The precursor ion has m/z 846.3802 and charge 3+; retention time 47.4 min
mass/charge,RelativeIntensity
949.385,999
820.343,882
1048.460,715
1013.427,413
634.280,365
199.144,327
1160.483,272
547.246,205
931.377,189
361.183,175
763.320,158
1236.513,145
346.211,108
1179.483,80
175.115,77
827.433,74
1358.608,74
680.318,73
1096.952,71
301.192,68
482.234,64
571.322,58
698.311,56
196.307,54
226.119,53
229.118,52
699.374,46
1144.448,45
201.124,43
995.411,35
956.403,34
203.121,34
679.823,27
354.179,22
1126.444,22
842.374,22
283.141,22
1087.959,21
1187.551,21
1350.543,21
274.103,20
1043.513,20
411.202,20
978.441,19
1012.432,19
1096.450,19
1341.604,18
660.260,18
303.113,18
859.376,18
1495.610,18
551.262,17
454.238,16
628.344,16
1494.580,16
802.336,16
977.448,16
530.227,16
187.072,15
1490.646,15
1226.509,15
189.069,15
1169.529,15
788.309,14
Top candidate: VVFPGAGAGASEGSNGMVEGESGEGER
Confidence: 0.99
PTMs: none
Theoretical neutral mass: 2536.1136 Da
Precursor mass error: +2.0 ppm
Matched intensity: 75%
Bond coverage: 17 of 26
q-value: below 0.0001
Protein: Fe2OG dioxygenase domain-containing protein (SMACR_04050, A0A8S8ZRS4)
Position in protein: 271-297
Taxon: Sordaria macrospora
Interpreted peaks: {"949.39": "y9+", "820.34": "y8+", "1048.46": "y10+", "634.28": "y6+", "199.14": "b2+", "547.25": "y5+", "931.38": "y9-H2O+", "361.18": "y3+", "763.32": "y7+", "1236.51": "y12+", "346.21": "b3+", "1179.48": "y11+", "827.43": "b10+", "571.32": "b6+", "226.12": "PGA internal", "229.12": "VE internal", "699.37": "b8+", "201.12": "VE-CO internal", "354.18": "PGAGA internal", "283.14": "PGAG internal", "1087.96": "y24-NH3++", "1187.55": "b14+", "1350.54": "y13+", "274.10": "SEG internal", "1043.51": "b12+", "1096.45": "y24++", "1341.60": "b16-NH3+", "303.11": "NGM internal", "628.34": "b7+", "802.34": "y8-H2O+", "530.23": "y5-NH3+", "187.07": "EG internal", "189.07": "GM internal"}

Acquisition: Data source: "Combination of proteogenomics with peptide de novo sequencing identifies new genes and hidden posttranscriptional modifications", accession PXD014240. Sample species: Sordaria macrospora. The sample: strain: R19027 (wild type); genotype: wild type; genome: PRJNA391581; material: mycelium; time: 7 days; medium: BMM liquid medium; method: trypsin digestion, pH 8. The digesting enzyme was trypsin.